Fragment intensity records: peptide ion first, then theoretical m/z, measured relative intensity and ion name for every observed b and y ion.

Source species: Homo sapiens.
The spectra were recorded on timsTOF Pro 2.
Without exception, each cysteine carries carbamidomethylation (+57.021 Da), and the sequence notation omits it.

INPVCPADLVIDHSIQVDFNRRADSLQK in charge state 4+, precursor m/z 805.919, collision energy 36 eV
228.134 54 b2
424.255 20 b4
475.287 39 y4
487.281 37 y8++
584.286 57 b5
590.314 53 y5
617.836 65 y10++
845.455 73 y14++
886.954 94 b16++
888.971 64 y15++
957.501 100 y16++
980.487 20 b9
1071.556 92 y18++
1121.090 69 y19++
1177.632 61 y20++
1192.639 88 b11
1202.608 43 b21++
1270.664 64 y22++
1319.191 83 y23++

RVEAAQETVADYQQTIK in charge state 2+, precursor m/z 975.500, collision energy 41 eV
617.362 40 y5
780.425 52 y6
784.395 97 b7
966.489 43 y8
984.511 100 b9
1055.548 30 b10

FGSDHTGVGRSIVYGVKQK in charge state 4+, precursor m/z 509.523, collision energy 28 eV
275.171 63 y2
323.135 52 b6++
361.713 71 y6++
403.266 49 y3
407.156 29 b4
411.248 42 y7++
502.335 56 y4
544.215 53 b5
551.257 100 b11++
559.356 34 y5
589.356 72 y10++
607.799 67 b12++
617.867 63 y11++
645.263 34 b6
657.333 50 b13++
667.401 51 y12++
695.912 78 y13++
702.284 44 b7
722.420 54 y6
746.436 79 y14++
767.376 56 b15++
814.965 49 y15++
816.910 47 b16++
821.488 28 y7
880.958 59 b17++
1021.604 27 y9
1101.507 20 b11

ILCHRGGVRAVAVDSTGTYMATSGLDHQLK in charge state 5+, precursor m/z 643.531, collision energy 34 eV
499.767 100 y9++
524.265 55 b4
525.314 51 y4
535.285 91 y10++
610.346 65 b11++
640.341 52 y5
645.864 75 b12++
752.912 58 b14++
753.425 63 y6
796.428 73 b15++
810.447 56 y7
846.952 40 b16++
875.462 57 b17++
897.479 28 y8
925.986 7 b18++
998.527 41 y9
1007.518 65 b19++
1069.564 67 y10
1073.038 50 b20++
1108.557 15 b21++
1200.604 49 y11